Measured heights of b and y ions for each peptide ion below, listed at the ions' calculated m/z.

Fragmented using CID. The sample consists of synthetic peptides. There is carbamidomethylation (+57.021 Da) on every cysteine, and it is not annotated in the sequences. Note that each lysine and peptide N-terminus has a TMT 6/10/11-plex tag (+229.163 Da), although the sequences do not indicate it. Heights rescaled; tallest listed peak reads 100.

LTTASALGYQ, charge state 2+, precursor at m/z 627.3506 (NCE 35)
BEGIN PEAKS
picco 310.140 int. 19 y2
picco 343.254 int. 10 b1
picco 367.161 int. 35 y3
picco 444.302 int. 13 b2
picco 480.245 int. 30 y4
picco 545.350 int. 11 b3
picco 551.282 int. 17 y5
picco 616.387 int. 17 b4
picco 638.314 int. 5 y6
picco 703.419 int. 14 b5
picco 709.352 int. 5 y7
picco 774.456 int. 36 b6
picco 810.399 int. 3 y8
picco 887.540 int. 83 b7
picco 911.447 int. 2 y9
picco 944.561 int. 60 b8
picco 1107.625 int. 100 b9
END PEAKS

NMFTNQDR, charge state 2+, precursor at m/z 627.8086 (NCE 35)
BEGIN PEAKS
picco 290.146 int. 2 y2
picco 317.151 int. 1 y5²⁺
picco 344.213 int. 34 b1
picco 390.685 int. 1 y6²⁺
picco 418.204 int. 4 y3
picco 456.206 int. 3 y7²⁺
picco 475.254 int. 55 b2
picco 532.247 int. 14 y4
picco 622.322 int. 8 b3
picco 633.295 int. 8 y5
picco 723.370 int. 34 b4
picco 780.363 int. 38 y6
picco 837.413 int. 24 b5
picco 911.404 int. 28 y7
picco 965.471 int. 16 b6
picco 1080.498 int. 100 b7
END PEAKS

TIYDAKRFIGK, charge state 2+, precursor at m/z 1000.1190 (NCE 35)
BEGIN PEAKS
picco 331.218 int. 6 b1
picco 376.276 int. 6 y1
picco 425.279 int. 1 y5²⁺
picco 433.297 int. 11 y2
picco 444.302 int. 7 b2
picco 546.381 int. 4 y3
picco 575.847 int. 1 b6²⁺
picco 603.908 int. 1 y6²⁺
picco 607.365 int. 4 b3
picco 639.427 int. 100 y7²⁺
picco 653.898 int. 3 b7²⁺
picco 693.450 int. 10 y4
picco 696.940 int. 5 y8²⁺
picco 722.392 int. 65 b4
picco 727.432 int. 8 b8²⁺
picco 778.472 int. 4 y9²⁺
picco 783.974 int. 9 b9²⁺
picco 793.429 int. 4 b5
picco 812.485 int. 12 b10²⁺
picco 835.014 int. 8 y10²⁺
picco 849.551 int. 8 y5
picco 1150.687 int. 5 b6
picco 1206.809 int. 6 y6
picco 1277.846 int. 66 y7
picco 1306.788 int. 6 b7
picco 1392.873 int. 8 y8
picco 1453.857 int. 3 b8
picco 1555.936 int. 10 y9
picco 1566.941 int. 9 b9
picco 1623.962 int. 5 b10
picco 1669.020 int. 5 y10
END PEAKS

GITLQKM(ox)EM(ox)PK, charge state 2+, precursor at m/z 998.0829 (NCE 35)
BEGIN PEAKS
picco 376.276 int. 5 y1
picco 400.276 int. 10 b2
picco 473.328 int. 100 y2
picco 501.323 int. 13 b3
picco 550.366 int. 2 b6²⁺
picco 614.407 int. 7 b4
picco 620.364 int. 35 y3
picco 623.883 int. 6 b7²⁺
picco 627.354 int. 6 y6²⁺
picco 688.405 int. 23 b8²⁺
picco 691.383 int. 3 y7²⁺
picco 742.466 int. 26 b5
picco 747.925 int. 2 y8²⁺
picco 749.406 int. 8 y4
picco 761.922 int. 6 b9²⁺
picco 798.449 int. 10 y9²⁺
picco 810.449 int. 1 b10²⁺
picco 854.991 int. 5 y10²⁺
picco 896.442 int. 13 y5
picco 1099.724 int. 31 b6
picco 1246.759 int. 14 b7
picco 1253.700 int. 8 y6
picco 1375.802 int. 63 b8
picco 1381.758 int. 12 y7
picco 1494.842 int. 12 y8
picco 1522.837 int. 66 b9
picco 1595.890 int. 10 y9
picco 1619.890 int. 5 b10
picco 1708.974 int. 3 y10
END PEAKS

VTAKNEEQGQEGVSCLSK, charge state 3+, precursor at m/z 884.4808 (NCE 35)
BEGIN PEAKS
picco 329.239 int. 8 b1
picco 376.276 int. 14 y1
picco 412.231 int. 1 y5²⁺
picco 429.794 int. 4 b4²⁺
picco 430.286 int. 6 b2
picco 463.308 int. 30 y2
picco 486.816 int. 8 b5²⁺
picco 501.323 int. 4 b3
picco 551.337 int. 24 b6²⁺
picco 576.392 int. 18 y3
picco 615.858 int. 30 b7²⁺
picco 647.337 int. 1 y10²⁺
picco 679.888 int. 30 b8²⁺
picco 708.398 int. 14 b9²⁺
picco 736.422 int. 27 y4
picco 772.428 int. 44 b10²⁺
picco 823.455 int. 100 y5
picco 836.949 int. 94 b11²⁺
picco 840.409 int. 2 y13²⁺
picco 858.581 int. 6 b4
picco 865.460 int. 34 b12²⁺
picco 914.994 int. 84 b13²⁺
picco 922.523 int. 11 y6
picco 958.510 int. 22 b14²⁺
picco 972.624 int. 2 b5
picco 979.544 int. 53 y7
picco 1038.525 int. 6 b15²⁺
picco 1076.059 int. 12 y15²⁺
picco 1095.067 int. 20 b16²⁺
picco 1101.667 int. 5 b6
picco 1108.587 int. 24 y8
picco 1111.578 int. 9 y16²⁺
picco 1138.583 int. 14 b17²⁺
picco 1162.102 int. 41 y17²⁺
picco 1230.709 int. 16 b7
picco 1236.646 int. 4 y9
picco 1293.667 int. 17 y10
picco 1358.768 int. 7 b8
picco 1415.789 int. 4 b9
picco 1421.726 int. 7 y11
picco 1543.848 int. 4 b10
picco 1550.768 int. 7 y12
picco 1672.891 int. 3 b11
picco 1679.811 int. 2 y13
picco 1729.912 int. 1 b12
picco 1793.854 int. 2 y14
picco 1828.980 int. 1 b13
END PEAKS

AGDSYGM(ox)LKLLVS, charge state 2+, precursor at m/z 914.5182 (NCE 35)
BEGIN PEAKS
picco 301.207 int. 2 b1
picco 358.229 int. 2 b2
picco 473.256 int. 44 b3
picco 560.288 int. 3 b4
picco 699.379 int. 20 b9²⁺
picco 723.351 int. 5 b5
picco 755.921 int. 24 b10²⁺
picco 780.373 int. 66 b6
picco 788.544 int. 5 y5
picco 812.463 int. 53 b11²⁺
picco 861.997 int. 100 b12²⁺
picco 901.628 int. 2 y6
picco 927.408 int. 2 b7
picco 1040.492 int. 3 b8
picco 1105.685 int. 3 y8
picco 1268.749 int. 1 y9
picco 1355.781 int. 17 y10
picco 1527.829 int. 2 y12
END PEAKS

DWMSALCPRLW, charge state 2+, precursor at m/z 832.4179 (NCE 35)
BEGIN PEAKS
picco 318.181 int. 2 y2
picco 345.197 int. 42 b1
picco 458.247 int. 1 y7²⁺
picco 474.282 int. 1 y3
picco 531.276 int. 31 b2
picco 571.335 int. 32 y4
picco 660.323 int. 20 y10²⁺
picco 662.317 int. 29 b3
picco 673.831 int. 100 b9²⁺
picco 730.373 int. 25 b10²⁺
picco 731.366 int. 39 y5
picco 749.349 int. 24 b4
picco 820.386 int. 22 b5
picco 844.450 int. 17 y6
picco 915.487 int. 24 y7
picco 933.470 int. 47 b6
picco 1002.519 int. 72 y8
picco 1093.501 int. 53 b7
picco 1133.559 int. 42 y9
picco 1319.639 int. 66 y10
END PEAKS